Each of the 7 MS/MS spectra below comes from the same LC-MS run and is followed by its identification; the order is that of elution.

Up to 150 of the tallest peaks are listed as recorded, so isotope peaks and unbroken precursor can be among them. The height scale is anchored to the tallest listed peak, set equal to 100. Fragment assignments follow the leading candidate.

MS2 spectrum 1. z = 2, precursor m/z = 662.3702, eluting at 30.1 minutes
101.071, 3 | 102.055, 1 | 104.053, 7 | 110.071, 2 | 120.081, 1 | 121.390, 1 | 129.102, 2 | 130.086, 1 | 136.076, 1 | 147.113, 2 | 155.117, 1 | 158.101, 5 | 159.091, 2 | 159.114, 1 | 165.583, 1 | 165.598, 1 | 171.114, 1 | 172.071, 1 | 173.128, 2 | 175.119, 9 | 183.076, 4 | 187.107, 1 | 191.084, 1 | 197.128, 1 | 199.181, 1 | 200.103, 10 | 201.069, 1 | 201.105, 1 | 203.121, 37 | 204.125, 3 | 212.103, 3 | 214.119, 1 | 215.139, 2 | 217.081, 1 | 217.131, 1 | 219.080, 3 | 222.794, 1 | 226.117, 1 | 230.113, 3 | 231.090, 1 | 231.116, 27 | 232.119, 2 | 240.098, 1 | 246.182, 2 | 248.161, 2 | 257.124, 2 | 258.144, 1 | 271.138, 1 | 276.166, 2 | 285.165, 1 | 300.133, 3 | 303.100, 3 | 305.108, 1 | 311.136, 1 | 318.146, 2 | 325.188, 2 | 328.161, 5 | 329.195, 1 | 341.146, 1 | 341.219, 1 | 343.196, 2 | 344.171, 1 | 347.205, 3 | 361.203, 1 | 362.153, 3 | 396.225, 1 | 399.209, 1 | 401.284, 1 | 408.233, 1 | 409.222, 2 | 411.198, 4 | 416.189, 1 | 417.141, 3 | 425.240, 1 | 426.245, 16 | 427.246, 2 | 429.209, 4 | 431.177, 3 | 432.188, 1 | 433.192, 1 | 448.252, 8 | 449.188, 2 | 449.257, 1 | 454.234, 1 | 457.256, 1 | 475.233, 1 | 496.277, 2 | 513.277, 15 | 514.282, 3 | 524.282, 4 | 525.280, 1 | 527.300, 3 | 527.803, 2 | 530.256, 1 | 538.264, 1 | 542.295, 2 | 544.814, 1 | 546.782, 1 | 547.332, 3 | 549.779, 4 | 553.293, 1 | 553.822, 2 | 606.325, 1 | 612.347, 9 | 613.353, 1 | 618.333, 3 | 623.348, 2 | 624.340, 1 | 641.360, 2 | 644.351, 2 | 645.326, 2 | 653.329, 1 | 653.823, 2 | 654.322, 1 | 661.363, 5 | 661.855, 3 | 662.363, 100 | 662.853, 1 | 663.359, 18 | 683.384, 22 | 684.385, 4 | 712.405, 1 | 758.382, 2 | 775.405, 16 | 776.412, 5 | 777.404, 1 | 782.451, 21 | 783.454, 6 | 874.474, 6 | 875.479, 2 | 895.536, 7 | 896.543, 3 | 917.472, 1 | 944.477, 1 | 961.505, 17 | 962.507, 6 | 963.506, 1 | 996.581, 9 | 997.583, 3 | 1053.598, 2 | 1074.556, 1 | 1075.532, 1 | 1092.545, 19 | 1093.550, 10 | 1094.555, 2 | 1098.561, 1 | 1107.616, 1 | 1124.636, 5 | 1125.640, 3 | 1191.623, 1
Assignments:
ion	m/z
y1 +R	175.119
y3 +PG	329.195
y4 +P	426.245
y5 +S	513.277
y6 +V	612.347
y7 +A	683.384
y8 +V	782.451
y9 +L	895.536
y10 +T	996.581
y11 +Q	1124.636
b2 +AQ	200.103
b3 +Q	328.161
b4 +T	429.209
b5 +L	542.295
b6 +V	641.360
b7 +A	712.405
y4-H2O	408.233
y4-NH3	409.222
y11-NH3	1107.616
y11-H2O^2	553.822
b2-NH3	183.076
b3-NH3	311.136
b4-H2O	411.198
b5-H2O	524.282
b6-H2O	623.348
b6-NH3	624.340
AVS internal	258.144
QTL-H2O internal	325.188
QTL internal	343.196
Imm-Q	101.071
b2 iso1	201.105
y4 iso1	427.246
y5 iso1	514.282
y6 iso1	613.353
y7 iso1	684.385
y8 iso1	783.454
y9 iso1	896.543
y10 iso1	997.583
y11 iso1	1125.640
ID: AQQTLVAVSPPGR
Estimated probability: 99%
Modified residues: none; Stretches of unproven order: A1-Q2, P11-G12
Likely also present: MVMSVNNVTATR (2+), giving b2 231.116, y2 276.166, y3 347.205, y4 448.252, b4 449.188, y6 661.363, y7 775.405, y8 874.474, y9 961.505, y10 1092.545, y11 1191.623

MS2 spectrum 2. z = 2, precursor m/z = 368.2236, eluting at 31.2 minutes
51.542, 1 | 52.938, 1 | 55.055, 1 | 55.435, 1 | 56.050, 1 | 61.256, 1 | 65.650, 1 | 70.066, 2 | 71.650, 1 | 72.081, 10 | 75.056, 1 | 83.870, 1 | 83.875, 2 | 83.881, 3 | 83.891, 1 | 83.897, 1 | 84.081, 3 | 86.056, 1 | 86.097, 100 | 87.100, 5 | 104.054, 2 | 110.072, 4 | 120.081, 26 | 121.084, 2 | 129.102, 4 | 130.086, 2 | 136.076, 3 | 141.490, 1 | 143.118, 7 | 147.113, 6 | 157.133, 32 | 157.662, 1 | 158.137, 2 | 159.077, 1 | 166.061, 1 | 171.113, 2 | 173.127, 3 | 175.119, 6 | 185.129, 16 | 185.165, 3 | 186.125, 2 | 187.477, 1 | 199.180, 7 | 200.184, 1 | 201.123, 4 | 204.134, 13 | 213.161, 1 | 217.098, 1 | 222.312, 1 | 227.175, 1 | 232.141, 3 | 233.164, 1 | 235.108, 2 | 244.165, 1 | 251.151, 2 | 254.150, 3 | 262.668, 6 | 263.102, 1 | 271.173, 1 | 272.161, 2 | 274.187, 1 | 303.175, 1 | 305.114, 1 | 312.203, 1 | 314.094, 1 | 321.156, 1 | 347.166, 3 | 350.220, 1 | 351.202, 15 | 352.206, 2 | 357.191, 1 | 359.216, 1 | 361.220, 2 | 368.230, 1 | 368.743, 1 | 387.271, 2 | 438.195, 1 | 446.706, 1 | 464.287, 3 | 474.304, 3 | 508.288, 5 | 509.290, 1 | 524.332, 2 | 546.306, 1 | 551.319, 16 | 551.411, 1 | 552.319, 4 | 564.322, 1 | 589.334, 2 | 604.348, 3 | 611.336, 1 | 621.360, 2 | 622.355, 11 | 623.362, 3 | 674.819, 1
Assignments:
ion	m/z
y1 +K	147.113
y2 +G	204.134
y3 +F	351.202
y4 +L	464.287
y5 +S	551.319
y6 +A	622.355
b2 +LA	185.129
b3 +S	272.161
b6 +LFG	589.334
y1-H2O	129.102
y1-NH3	130.086
y2-H2O	186.125
y6-H2O	604.348
b3-H2O	254.150
a2	157.133
a3	244.165
p-H2O^2	359.216
AS internal	159.077
SL-CO internal	173.127
SL internal	201.123
Imm-K-NH3	84.081
Imm-L/I	86.097
Imm-F	120.081
Imm-L/I iso1	87.100
Imm-F iso1	121.084
a2 iso1	158.137
y3 iso1	352.206
y5 iso1	552.319
y6 iso1	623.362
ID: LASLFGK
Estimated probability: 99%
Modified residues: none; Stretches of unproven order: none

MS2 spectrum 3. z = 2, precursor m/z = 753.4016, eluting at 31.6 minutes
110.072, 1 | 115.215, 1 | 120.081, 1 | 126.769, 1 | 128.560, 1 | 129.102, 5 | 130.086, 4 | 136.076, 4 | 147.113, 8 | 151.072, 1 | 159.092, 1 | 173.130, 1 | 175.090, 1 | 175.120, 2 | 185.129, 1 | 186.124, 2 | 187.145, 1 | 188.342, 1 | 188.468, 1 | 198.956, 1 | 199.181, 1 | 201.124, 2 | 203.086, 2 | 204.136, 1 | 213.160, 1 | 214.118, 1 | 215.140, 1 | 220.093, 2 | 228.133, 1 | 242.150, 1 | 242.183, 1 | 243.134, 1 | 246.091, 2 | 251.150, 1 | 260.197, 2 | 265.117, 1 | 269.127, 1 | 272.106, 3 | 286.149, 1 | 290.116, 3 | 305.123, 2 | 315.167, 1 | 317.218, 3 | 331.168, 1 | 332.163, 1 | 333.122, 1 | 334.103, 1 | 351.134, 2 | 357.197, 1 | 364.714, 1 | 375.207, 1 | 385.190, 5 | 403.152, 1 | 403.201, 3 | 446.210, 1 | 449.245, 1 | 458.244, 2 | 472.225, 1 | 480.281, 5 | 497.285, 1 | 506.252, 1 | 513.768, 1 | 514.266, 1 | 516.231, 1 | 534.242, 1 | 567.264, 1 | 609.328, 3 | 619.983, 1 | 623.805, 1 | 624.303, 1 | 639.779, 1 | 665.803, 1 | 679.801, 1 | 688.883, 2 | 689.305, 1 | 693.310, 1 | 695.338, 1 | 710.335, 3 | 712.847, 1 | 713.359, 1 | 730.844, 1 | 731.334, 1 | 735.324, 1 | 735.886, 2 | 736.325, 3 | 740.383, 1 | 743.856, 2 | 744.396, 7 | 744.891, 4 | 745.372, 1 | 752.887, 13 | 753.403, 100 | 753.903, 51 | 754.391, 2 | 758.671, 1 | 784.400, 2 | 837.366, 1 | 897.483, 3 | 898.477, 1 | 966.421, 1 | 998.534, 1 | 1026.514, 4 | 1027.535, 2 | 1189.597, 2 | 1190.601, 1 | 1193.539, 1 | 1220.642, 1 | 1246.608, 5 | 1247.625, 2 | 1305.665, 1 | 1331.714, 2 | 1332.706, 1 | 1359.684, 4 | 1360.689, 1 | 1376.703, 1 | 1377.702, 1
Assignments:
ion	m/z
y1 +K	147.113
y2 +I	260.197
y3 +G	317.218
y4 +Y	480.281
y5 +E	609.328
y11	1220.642
y12^2 +R	688.883
b2 +ER	286.149
b4 +GE	472.225
b6 +QL	713.359
b7 +A	784.400
b8 +I	897.483
b8^2	449.245
b9 +E	1026.514
b9^2	513.768
b10 +Y	1189.597
b11 +G	1246.608
b11^2	623.805
b12 +I	1359.684
y1-H2O	129.102
y1-NH3	130.086
b2-NH3	269.127
b6-H2O	695.338
a9	998.534
p-H2O^2	744.396
p^2	753.403
LA internal	185.129
IE-CO internal	215.140
IE internal	243.134
Imm-Y	136.076
b9^2 iso1	514.266
b11^2 iso1	624.303
p-H2O^2 iso1	744.891
p^2 iso1	753.903
b10 iso1	1190.601
b12 iso1	1360.689
ID: ERGEQLAIEYGIK
Estimated probability: 99%
Modified residues: none; Stretches of unproven order: G3-E4, Q5-L6
Likely also present: AAVAGAVEAATMQC(cam)R (2+), giving y1 175.120, b3 242.150, y7 837.366, y8 966.421, y11 1193.539

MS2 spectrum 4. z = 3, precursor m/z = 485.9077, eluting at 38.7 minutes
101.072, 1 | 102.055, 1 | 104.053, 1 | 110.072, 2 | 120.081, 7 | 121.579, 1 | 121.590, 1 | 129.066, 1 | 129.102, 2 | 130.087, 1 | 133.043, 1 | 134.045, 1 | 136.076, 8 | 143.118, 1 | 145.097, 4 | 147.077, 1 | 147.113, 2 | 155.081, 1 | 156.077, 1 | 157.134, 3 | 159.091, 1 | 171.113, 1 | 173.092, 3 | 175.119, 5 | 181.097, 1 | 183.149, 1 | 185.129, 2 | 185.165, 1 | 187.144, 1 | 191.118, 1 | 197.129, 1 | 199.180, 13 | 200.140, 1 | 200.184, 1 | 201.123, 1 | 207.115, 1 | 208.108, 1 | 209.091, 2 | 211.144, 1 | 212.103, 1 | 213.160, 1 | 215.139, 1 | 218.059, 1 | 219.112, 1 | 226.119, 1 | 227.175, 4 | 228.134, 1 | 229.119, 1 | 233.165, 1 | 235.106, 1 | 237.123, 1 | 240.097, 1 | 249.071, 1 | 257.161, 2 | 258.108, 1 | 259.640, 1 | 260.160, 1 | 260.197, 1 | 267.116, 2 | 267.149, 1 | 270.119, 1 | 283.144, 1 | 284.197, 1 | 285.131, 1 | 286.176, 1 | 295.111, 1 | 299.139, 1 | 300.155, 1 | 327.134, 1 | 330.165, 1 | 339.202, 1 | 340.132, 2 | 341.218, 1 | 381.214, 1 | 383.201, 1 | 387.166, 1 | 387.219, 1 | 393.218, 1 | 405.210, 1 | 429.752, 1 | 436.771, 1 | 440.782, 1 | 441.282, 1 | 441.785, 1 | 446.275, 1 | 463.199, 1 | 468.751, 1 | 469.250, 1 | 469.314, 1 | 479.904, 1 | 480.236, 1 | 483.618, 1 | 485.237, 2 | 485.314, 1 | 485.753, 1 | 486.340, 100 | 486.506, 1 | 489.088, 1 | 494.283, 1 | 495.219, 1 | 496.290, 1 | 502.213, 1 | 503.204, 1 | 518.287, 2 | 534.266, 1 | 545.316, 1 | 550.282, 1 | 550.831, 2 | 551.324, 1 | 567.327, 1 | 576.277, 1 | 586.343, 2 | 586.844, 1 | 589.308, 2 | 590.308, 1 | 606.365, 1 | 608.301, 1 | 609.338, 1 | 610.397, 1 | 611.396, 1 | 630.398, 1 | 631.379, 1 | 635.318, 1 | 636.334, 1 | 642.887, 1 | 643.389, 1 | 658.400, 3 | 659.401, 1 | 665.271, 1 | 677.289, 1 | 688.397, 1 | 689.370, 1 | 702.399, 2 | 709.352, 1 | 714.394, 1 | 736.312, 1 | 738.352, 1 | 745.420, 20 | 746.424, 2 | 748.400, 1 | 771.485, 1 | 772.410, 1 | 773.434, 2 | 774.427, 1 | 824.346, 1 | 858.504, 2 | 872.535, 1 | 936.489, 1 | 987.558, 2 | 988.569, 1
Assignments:
ion	m/z
y1 +K	147.113
y3 +FS	381.214
y4^2 +H	259.640
y5 +A	589.308
y6 +L	702.399
y7 +A	773.434
y7^2	387.219
y8 +Y	936.489
y8^2	468.751
y9^2 +Y	550.282
b2 +QP	226.119
y1-H2O	129.102
y1-NH3	130.087
b2-H2O	208.108
b2-NH3	209.091
b3-NH3	340.132
b4-H2O	502.213
b5-H2O	665.271
b6-H2O	736.312
a1	101.072
p-H2O^3	479.904
Imm-M	104.053
Imm-H	110.072
Imm-F	120.081
Imm-Y	136.076
y8^2 iso1	469.250
p-H2O^3 iso1	480.236
y5 iso1	590.308
ID: QPMYYALAHFSK
Estimated probability: 99%
Modified residues: none; Stretches of unproven order: Q1-P2, F10-S11
Likely also present: LIGGILTER (2+), giving y1 175.119, b2 227.175, b3 284.197, b4 341.218, y3 405.210, y5 631.379, y6 688.397, y7 745.420, y8 858.504

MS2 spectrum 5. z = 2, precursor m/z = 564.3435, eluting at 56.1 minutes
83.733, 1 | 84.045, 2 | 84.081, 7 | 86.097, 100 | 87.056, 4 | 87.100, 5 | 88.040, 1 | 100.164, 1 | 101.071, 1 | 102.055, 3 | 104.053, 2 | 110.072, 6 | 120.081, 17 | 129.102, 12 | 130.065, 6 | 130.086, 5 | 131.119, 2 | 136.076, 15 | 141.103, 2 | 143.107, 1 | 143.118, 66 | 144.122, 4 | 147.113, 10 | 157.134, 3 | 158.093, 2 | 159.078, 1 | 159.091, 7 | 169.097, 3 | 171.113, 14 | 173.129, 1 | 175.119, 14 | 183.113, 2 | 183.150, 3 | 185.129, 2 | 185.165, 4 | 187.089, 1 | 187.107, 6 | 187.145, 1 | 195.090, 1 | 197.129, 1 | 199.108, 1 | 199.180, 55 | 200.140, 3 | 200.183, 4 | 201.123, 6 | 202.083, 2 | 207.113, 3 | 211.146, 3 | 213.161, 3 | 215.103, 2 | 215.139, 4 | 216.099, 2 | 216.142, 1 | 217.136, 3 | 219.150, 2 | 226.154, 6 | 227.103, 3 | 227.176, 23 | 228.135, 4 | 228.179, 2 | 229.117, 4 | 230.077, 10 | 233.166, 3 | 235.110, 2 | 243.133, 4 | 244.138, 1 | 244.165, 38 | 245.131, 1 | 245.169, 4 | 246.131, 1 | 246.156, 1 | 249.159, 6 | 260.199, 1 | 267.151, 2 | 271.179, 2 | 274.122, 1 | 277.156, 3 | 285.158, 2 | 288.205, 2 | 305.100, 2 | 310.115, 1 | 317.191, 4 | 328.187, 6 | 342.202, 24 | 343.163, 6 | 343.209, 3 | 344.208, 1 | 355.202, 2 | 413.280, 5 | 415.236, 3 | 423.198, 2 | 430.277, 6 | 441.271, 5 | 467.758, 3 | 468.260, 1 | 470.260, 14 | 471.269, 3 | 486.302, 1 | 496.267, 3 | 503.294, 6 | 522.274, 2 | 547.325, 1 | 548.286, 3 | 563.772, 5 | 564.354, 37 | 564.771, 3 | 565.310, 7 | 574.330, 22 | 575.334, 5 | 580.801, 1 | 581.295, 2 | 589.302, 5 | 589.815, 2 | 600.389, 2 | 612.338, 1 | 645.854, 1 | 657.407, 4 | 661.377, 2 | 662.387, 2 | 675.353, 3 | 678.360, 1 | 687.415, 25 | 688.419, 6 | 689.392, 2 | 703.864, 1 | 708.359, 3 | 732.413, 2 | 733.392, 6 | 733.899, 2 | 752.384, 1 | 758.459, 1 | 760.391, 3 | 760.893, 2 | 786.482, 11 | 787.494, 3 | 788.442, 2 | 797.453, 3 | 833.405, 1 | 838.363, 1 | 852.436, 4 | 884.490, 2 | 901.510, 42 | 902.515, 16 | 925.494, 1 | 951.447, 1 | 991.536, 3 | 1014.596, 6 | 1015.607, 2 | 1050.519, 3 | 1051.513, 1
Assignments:
ion	m/z
y1 +R	175.119
y2 +L	288.205
y4 +NT	503.294
y5 +A	574.330
y6 +I	687.415
y6^2	344.208
y7 +V	786.482
y8 +D	901.510
y9 +L	1014.596
b2 +IL	227.176
b3 +D	342.202
b4 +V	441.271
y1-NH3	158.093
y2-NH3	271.179
y8-NH3	884.490
a2	199.180
IA-CO internal	157.134
IA internal	185.129
VI-CO internal	185.165
DV-CO internal	187.107
TL-CO internal	187.145
TL-H2O internal	197.129
LD-CO internal	201.123
VI internal	213.161
DV internal	215.103
TL internal	215.139
NT internal	216.099
LD internal	229.117
LDV internal	328.187
Imm-L/I	86.097
Imm-N	87.056
Imm-D	88.040
Imm-L/I iso1	87.100
a2 iso1	200.183
TL internal iso1	216.142
b2 iso1	228.179
y5 iso1	575.334
y6 iso1	688.419
y8 iso1	902.515
y9 iso1	1015.607
ID: ILDVIANTLR
Estimated probability: 99%
Modified residues: none; Stretches of unproven order: N7-T8

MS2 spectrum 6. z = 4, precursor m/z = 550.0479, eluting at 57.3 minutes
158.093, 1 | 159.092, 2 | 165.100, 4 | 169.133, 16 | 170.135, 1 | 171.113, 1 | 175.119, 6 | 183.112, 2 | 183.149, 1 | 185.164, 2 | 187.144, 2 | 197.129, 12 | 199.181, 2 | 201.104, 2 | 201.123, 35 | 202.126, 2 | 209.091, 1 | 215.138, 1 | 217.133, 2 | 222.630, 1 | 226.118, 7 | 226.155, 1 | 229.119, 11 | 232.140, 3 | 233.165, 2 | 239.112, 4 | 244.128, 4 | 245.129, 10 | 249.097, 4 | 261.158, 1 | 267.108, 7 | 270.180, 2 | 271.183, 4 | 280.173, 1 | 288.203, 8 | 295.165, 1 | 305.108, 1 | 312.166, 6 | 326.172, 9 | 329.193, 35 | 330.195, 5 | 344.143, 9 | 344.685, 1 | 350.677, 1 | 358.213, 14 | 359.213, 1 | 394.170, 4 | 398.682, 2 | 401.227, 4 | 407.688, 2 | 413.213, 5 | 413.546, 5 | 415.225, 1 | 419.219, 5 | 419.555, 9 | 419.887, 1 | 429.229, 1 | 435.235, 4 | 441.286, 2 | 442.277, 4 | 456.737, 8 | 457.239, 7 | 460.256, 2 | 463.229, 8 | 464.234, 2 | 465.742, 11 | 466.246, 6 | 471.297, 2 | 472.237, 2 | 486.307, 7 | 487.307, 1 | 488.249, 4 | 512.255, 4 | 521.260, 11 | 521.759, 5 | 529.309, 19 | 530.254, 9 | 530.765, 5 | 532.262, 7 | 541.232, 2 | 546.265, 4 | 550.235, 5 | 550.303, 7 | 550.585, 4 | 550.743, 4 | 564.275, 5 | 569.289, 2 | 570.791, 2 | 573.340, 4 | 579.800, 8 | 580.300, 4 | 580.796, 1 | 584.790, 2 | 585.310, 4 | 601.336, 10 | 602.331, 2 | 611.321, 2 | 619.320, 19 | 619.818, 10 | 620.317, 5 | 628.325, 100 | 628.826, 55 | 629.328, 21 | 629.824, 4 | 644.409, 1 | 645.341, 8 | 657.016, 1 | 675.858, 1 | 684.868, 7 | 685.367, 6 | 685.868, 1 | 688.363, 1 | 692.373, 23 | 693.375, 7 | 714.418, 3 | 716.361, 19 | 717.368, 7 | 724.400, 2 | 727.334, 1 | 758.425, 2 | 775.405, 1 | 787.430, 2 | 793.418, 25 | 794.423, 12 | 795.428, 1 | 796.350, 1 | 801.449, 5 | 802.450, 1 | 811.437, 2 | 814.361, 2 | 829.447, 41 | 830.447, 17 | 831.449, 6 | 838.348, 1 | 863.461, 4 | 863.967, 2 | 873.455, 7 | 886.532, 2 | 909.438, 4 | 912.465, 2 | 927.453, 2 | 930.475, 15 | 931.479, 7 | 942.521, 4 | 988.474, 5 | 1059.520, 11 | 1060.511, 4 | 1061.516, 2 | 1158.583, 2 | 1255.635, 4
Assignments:
ion	m/z
y1 +R	175.119
y2 +G	232.140
y3 +P	329.193
y3^2	165.100
y4 +I	442.277
y5 +S	529.309
y6 +Y	692.373
y7 +T	793.418
y8 +H	930.475
y8^2	465.742
y9 +E	1059.520
y9^2	530.254
y10 +V	1158.583
y10^2	579.800
y11 +P	1255.635
y11^2	628.325
y11^3	419.219
y12^2 +L	684.868
y15^2 +PFL	863.461
y17^3 +DK	657.016
b2 +DL	229.119
b3 +D	344.143
b4 +K	472.237
b5 +P	569.289
b6 +F	716.361
b7 +L	829.447
b7^2	415.225
b8 +L	942.521
y1-NH3	158.093
y3-NH3	312.166
y7-H2O	775.405
y8-H2O	912.465
y8-H2O^2	456.737
y9-H2O^2	521.260
y10-H2O^2	570.791
y11-H2O^2	619.320
y12-H2O^2	675.858
b7-H2O	811.437
a2	201.123
a6	688.363
a7	801.449
PV-CO internal	169.133
PV internal	197.129
PF-CO internal	217.133
KP internal	226.155
FL-CO internal	233.165
HT internal	239.112
DK internal	244.128
PF internal	245.129
EH-H2O internal	249.097
FL internal	261.158
EH internal	267.108
PVE internal	326.172
PFL internal	358.213
PVEH internal	463.229
PFLL internal	471.297
KPFL internal	486.307
DKPF internal	488.249
PVEHT internal	564.275
PV-CO internal iso1	170.135
a2 iso1	202.126
y3 iso1	330.195
PFL internal iso1	359.213
y8-H2O^2 iso1	457.239
PVEH internal iso1	464.234
y8^2 iso1	466.246
KPFL internal iso1	487.307
y9-H2O^2 iso1	521.759
y10^2 iso1	580.300
y11-H2O^2 iso1	619.818
y11-H2O^2 iso2	620.317
y11^2 iso1	628.826
y11^2 iso2	629.328
y11^2 iso3	629.824
y12^2 iso1	685.367
y12^2 iso2	685.868
y6 iso1	693.375
b6 iso1	717.368
y7 iso1	794.423
y7 iso2	795.428
a7 iso1	802.450
b7 iso1	830.447
b7 iso2	831.449
y15^2 iso1	863.967
y8 iso1	931.479
ID: DLDKPFLLPVEHTYSIPGR
Estimated probability: 99%
Modified residues: none; Stretches of unproven order: D1-L2

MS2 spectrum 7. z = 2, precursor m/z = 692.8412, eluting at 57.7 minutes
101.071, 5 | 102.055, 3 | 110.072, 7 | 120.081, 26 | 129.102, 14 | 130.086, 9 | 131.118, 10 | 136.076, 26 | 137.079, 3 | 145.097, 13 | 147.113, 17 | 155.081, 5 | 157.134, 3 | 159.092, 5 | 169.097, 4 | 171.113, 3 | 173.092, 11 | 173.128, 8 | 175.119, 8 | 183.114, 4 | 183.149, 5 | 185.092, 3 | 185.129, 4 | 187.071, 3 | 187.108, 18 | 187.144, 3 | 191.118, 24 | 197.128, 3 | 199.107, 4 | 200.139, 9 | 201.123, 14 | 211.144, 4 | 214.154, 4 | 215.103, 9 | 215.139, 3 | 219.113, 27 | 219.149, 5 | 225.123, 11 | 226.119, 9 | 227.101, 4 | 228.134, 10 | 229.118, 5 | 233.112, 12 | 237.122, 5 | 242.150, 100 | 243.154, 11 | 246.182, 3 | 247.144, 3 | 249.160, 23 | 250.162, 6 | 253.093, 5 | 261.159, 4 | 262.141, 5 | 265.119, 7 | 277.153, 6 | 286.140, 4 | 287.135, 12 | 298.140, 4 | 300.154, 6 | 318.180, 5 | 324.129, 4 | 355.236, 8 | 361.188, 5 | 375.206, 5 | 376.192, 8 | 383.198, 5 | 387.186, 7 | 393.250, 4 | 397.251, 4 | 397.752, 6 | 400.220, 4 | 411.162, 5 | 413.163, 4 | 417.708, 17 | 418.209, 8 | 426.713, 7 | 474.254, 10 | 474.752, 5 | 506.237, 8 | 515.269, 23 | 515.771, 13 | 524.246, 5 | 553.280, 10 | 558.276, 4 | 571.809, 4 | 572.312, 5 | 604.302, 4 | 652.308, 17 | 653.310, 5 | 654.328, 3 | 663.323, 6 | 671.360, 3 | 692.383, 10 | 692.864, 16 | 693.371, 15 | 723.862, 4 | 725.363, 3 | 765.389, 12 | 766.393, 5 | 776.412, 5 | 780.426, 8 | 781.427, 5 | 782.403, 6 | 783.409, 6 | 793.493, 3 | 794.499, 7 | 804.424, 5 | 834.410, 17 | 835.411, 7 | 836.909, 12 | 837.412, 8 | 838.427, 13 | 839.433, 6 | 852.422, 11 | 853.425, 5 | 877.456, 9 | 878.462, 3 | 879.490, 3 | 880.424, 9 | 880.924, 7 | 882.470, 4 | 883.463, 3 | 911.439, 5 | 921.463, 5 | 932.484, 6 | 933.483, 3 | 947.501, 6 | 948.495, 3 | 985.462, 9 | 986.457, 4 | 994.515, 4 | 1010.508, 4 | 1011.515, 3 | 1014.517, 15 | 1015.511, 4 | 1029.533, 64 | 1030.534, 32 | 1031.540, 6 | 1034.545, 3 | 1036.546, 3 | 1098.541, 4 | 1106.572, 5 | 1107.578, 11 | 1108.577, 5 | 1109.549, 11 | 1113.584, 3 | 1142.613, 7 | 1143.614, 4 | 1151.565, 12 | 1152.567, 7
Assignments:
ion	m/z
y1 +K	147.113
y2 +V	246.182
y3 +F	393.250
y4 +C(cam)	553.280
y6 +WV	838.427
y7 +M(ox)	985.462
y8 +L	1098.541
b2 +TA	173.092
b3 +N	287.135
b4 +L	400.220
y1-H2O	129.102
y1-NH3	130.086
y7-CH4SO	921.463
y8-CH4SO	1034.545
b2-H2O	155.081
a2	145.097
Imm-F	120.081
Imm-W	159.092
y6 iso1	839.433
y7 iso1	986.457
ID: TANLM(ox)WVC(cam)FVK
Estimated probability: 90%
Modified residues: oxidation on M5 and carbamidomethylation on C8; Stretches of unproven order: T1-A2, W6-V7
Likely also present: LQIPGASLLDNSR (2+), giving y1 175.119, b2 242.150, b3 355.236, y3 376.192, y5 604.302, y7 804.424, y9 932.484, y10 1029.533, y11 1142.613

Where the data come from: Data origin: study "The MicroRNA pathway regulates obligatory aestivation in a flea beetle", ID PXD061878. Derived from Psylliodes chrysocephalus. Recorded for this sample: material: whole body, adult females (pool of 4). For digestion, trypsin was used. Fragment spectra were generated by HCD and measured on Q Exactive.